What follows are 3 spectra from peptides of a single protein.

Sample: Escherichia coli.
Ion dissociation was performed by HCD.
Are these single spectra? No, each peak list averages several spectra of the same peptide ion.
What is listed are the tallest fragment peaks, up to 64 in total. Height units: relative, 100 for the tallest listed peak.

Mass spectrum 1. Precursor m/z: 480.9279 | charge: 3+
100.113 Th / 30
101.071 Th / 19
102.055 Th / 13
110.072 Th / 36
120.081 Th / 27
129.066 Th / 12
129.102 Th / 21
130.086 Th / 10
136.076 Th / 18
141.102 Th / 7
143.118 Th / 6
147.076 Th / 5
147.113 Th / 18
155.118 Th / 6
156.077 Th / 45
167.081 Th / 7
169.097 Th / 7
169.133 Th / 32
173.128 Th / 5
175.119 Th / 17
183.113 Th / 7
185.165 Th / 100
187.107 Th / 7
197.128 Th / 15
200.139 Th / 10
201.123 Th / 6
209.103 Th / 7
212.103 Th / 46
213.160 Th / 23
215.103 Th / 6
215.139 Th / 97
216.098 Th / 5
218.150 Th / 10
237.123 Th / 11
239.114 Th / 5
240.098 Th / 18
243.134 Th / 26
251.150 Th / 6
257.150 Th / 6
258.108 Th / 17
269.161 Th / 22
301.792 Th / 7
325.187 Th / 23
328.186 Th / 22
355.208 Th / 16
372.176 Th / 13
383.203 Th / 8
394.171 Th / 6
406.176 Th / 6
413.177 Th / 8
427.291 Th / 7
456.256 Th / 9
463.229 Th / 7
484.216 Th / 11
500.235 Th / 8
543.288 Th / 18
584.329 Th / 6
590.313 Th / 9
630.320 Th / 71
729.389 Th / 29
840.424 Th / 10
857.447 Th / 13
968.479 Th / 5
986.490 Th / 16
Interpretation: LVDI[Methyl]EQVSSTHAK (99%)
Matched peaks:
100.113 Th / 30 <?>
101.071 Th / 19 <imm Q>
102.055 Th / 13 <imm E>
110.072 Th / 36 <imm H>
120.081 Th / 27 <?>
129.066 Th / 12 <?>
129.102 Th / 21 <y1-H2O>
130.086 Th / 10 <y1-NH3>
136.076 Th / 18 <?>
141.102 Th / 7 <?>
143.118 Th / 6 <?>
147.076 Th / 5 <?>
147.113 Th / 18 <y1>
155.118 Th / 6 <?>
156.077 Th / 45 <?>
167.081 Th / 7 <?>
169.097 Th / 7 <?>
169.133 Th / 32 <?>
173.128 Th / 5 <?>
175.119 Th / 17 <?>
183.113 Th / 7 <?>
185.165 Th / 100 <a2>
187.107 Th / 7 <?>
197.128 Th / 15 <?>
200.139 Th / 10 <y2-H2O>
201.123 Th / 6 <y2-NH3>
209.103 Th / 7 <?>
212.103 Th / 46 <?>
213.160 Th / 23 <b2>
215.103 Th / 6 <?>
215.139 Th / 97 <?>
216.098 Th / 5 <?>
218.150 Th / 10 <y2>
237.123 Th / 11 <?>
239.114 Th / 5 <?>
240.098 Th / 18 <?>
243.134 Th / 26 <?>
251.150 Th / 6 <?>
257.150 Th / 6 <?>
258.108 Th / 17 <?>
269.161 Th / 22 <?>
301.792 Th / 7 <?>
325.187 Th / 23 <?>
328.186 Th / 22 <b3>
355.208 Th / 16 <y3>
372.176 Th / 13 <internal DI[Methyl]E>
383.203 Th / 8 <?>
394.171 Th / 6 <?>
406.176 Th / 6 <?>
413.177 Th / 8 <internal SSTH>
427.291 Th / 7 <?>
456.256 Th / 9 <y4>
463.229 Th / 7 <?>
484.216 Th / 11 <?>
500.235 Th / 8 <internal DI[Methyl]EQ>
543.288 Th / 18 <y5>
584.329 Th / 6 <b5>
590.313 Th / 9 <?>
630.320 Th / 71 <y6>
729.389 Th / 29 <y7>
840.424 Th / 10 <y8-NH3>
857.447 Th / 13 <y8>
968.479 Th / 5 <?>
986.490 Th / 16 <y9>

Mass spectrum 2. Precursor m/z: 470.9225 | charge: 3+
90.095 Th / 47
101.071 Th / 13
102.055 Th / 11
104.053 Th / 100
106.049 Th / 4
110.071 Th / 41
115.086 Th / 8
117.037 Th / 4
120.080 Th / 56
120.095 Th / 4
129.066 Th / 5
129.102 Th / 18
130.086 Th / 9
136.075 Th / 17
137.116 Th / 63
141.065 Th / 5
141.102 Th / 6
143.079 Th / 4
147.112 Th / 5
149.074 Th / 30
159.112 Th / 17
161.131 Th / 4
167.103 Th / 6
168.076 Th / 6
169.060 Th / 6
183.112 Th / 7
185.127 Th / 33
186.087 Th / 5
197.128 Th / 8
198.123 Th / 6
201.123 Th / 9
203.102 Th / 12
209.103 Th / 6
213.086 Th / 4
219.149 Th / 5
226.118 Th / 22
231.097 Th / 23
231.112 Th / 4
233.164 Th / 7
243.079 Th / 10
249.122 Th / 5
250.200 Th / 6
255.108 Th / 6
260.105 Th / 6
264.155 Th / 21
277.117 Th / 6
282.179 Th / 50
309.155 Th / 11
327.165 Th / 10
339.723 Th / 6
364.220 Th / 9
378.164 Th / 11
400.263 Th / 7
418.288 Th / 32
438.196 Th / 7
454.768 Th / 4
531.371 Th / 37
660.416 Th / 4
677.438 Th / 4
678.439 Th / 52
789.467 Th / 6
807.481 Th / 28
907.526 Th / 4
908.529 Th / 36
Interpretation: MQGSVTEFLK[Label:13C(6)15N(2)]PR[Label:13C(6)15N(4)] (99%)
Matched peaks:
90.095 Th / 47 <?>
101.071 Th / 13 <imm Q>
102.055 Th / 11 <imm E>
104.053 Th / 100 <imm M>
106.049 Th / 4 <?>
110.071 Th / 41 <?>
115.086 Th / 8 <?>
117.037 Th / 4 <?>
120.080 Th / 56 <imm F>
120.095 Th / 4 <?>
129.066 Th / 5 <?>
129.102 Th / 18 <?>
130.086 Th / 9 <?>
136.075 Th / 17 <?>
137.116 Th / 63 <?>
141.065 Th / 5 <?>
141.102 Th / 6 <?>
143.079 Th / 4 <?>
147.112 Th / 5 <?>
149.074 Th / 30 <?>
159.112 Th / 17 <?>
161.131 Th / 4 <?>
167.103 Th / 6 <?>
168.076 Th / 6 <?>
169.060 Th / 6 <?>
183.112 Th / 7 <internal VT-H2O>
185.127 Th / 33 <y1>
186.087 Th / 5 <internal QG>
197.128 Th / 8 <?>
198.123 Th / 6 <?>
201.123 Th / 9 <internal VT>
203.102 Th / 12 <internal TE-CO>
209.103 Th / 6 <?>
213.086 Th / 4 <internal TE-H2O>
219.149 Th / 5 <?>
226.118 Th / 22 <?>
231.097 Th / 23 <internal TE>
231.112 Th / 4 <?>
233.164 Th / 7 <?>
243.079 Th / 10 <b2-NH3>
249.122 Th / 5 <internal EF-CO>
250.200 Th / 6 <internal LK[Label:13C(6)15N(2)]>
255.108 Th / 6 <?>
260.105 Th / 6 <b2>
264.155 Th / 21 <?>
277.117 Th / 6 <internal EF>
282.179 Th / 50 <y2>
309.155 Th / 11 <?>
327.165 Th / 10 <?>
339.723 Th / 6 <y5 2+>
364.220 Th / 9 <?>
378.164 Th / 11 <internal TEF>
400.263 Th / 7 <?>
418.288 Th / 32 <y3>
438.196 Th / 7 <?>
454.768 Th / 4 <y7 2+>
531.371 Th / 37 <y4>
660.416 Th / 4 <?>
677.438 Th / 4 <?>
678.439 Th / 52 <y5>
789.467 Th / 6 <y6-H2O>
807.481 Th / 28 <y6>
907.526 Th / 4 <?>
908.529 Th / 36 <y7>

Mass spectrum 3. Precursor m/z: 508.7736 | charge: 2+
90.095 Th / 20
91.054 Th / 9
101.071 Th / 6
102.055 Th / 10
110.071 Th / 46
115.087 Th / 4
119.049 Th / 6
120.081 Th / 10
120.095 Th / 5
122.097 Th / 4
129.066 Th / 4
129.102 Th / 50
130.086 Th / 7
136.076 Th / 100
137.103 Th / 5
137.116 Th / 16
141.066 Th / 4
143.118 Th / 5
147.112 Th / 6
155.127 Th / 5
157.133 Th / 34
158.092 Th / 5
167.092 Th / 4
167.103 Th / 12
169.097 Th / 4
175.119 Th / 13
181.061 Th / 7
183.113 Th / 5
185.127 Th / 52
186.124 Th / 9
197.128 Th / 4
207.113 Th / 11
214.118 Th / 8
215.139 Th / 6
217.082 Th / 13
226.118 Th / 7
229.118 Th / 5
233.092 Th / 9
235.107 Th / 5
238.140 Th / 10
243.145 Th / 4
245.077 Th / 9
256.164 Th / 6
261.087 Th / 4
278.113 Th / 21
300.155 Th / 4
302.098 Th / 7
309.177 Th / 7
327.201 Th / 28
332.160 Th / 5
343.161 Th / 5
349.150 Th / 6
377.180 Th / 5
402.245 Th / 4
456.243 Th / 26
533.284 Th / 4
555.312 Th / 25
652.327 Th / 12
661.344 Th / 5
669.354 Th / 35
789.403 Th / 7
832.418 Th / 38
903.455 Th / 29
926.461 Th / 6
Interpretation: IAYNVEAAR[Label:13C(6)15N(4)] (99%)
Matched peaks:
90.095 Th / 20 <?>
91.054 Th / 9 <?>
101.071 Th / 6 <?>
102.055 Th / 10 <imm E>
110.071 Th / 46 <?>
115.087 Th / 4 <?>
119.049 Th / 6 <?>
120.081 Th / 10 <?>
120.095 Th / 5 <?>
122.097 Th / 4 <?>
129.066 Th / 4 <?>
129.102 Th / 50 <?>
130.086 Th / 7 <?>
136.076 Th / 100 <imm Y>
137.103 Th / 5 <?>
137.116 Th / 16 <?>
141.066 Th / 4 <?>
143.118 Th / 5 <?>
147.112 Th / 6 <?>
155.127 Th / 5 <?>
157.133 Th / 34 <a2>
158.092 Th / 5 <?>
167.092 Th / 4 <?>
167.103 Th / 12 <?>
169.097 Th / 4 <?>
175.119 Th / 13 <?>
181.061 Th / 7 <?>
183.113 Th / 5 <?>
185.127 Th / 52 <b2>
186.124 Th / 9 <internal NV-CO>
197.128 Th / 4 <?>
207.113 Th / 11 <internal AY-CO>
214.118 Th / 8 <internal NV>
215.139 Th / 6 <?>
217.082 Th / 13 <?>
226.118 Th / 7 <?>
229.118 Th / 5 <internal VE>
233.092 Th / 9 <?>
235.107 Th / 5 <internal AY>
238.140 Th / 10 <?>
243.145 Th / 4 <?>
245.077 Th / 9 <?>
256.164 Th / 6 <y2>
261.087 Th / 4 <?>
278.113 Th / 21 <internal YN>
300.155 Th / 4 <internal VEA>
302.098 Th / 7 <?>
309.177 Th / 7 <?>
327.201 Th / 28 <y3>
332.160 Th / 5 <?>
343.161 Th / 5 <internal NVE>
349.150 Th / 6 <internal AYN>
377.180 Th / 5 <internal YNV>
402.245 Th / 4 <?>
456.243 Th / 26 <y4>
533.284 Th / 4 <?>
555.312 Th / 25 <y5>
652.327 Th / 12 <y6-NH3>
661.344 Th / 5 <?>
669.354 Th / 35 <y6>
789.403 Th / 7 <?>
832.418 Th / 38 <b8>
903.455 Th / 29 <y8>
926.461 Th / 6 <?>

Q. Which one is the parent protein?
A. DNA-directed RNA polymerase subunit alpha (rpoA, P0A7Z4).

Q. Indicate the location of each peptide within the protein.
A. MQGSVTEFLKPR (1-12), LVDIEQVSSTHAK (13-25), IAYNVEAAR (183-191).

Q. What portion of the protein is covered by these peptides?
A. Residues covered: 34; residues in the protein: 329; coverage: 10%.